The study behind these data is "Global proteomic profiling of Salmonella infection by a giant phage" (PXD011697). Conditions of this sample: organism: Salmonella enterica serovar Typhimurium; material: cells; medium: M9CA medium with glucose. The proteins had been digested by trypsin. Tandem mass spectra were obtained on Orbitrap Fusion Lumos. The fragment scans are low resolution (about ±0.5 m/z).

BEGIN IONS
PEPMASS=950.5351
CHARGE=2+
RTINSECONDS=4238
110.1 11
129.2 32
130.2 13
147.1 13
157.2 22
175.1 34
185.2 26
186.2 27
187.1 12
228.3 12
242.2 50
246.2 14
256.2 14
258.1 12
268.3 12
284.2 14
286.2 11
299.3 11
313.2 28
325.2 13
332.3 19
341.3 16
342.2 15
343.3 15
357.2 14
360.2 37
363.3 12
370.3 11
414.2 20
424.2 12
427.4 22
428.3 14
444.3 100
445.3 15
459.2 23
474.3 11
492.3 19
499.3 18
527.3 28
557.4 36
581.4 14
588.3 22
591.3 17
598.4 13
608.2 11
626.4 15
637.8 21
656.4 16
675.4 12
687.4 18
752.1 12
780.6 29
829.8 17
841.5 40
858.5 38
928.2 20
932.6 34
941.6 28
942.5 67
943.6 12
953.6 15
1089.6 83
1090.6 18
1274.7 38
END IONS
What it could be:
1) ALGVGEVK[+57.0215]FTGQVLPTAR [highly likely, 90%]
Calculated monoisotopic mass: 1899.0578 Da
Explained intensity: 56%
Bond coverage: 14 of 17
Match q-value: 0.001
Observed mass: 1899.056 Da
Stretches of unproven order: A1-L2, G11-Q12, P15-T16
What each peak is: y1 = 175.1, y2 = 246.2, y4 = 444.3, y5 = 557.4, y6 = 656.4, y8 = 841.5, y9 = 942.5, y10 = 1089.6, y11 = 1274.7, y11^2 = 637.8, y12^2 = 687.4, y13^2 = 752.1, y14^2 = 780.6, y16^2 = 858.5, b2 = 185.2, b3 = 242.2, b4 = 341.3, b6 = 527.3, b7 = 626.4, a2 = 157.2, a4 = 313.2, a5 = 370.3, a6 = 499.3, a7 = 598.4, y4 iso1 = 445.3, y9 iso1 = 943.6, y10 iso1 = 1090.6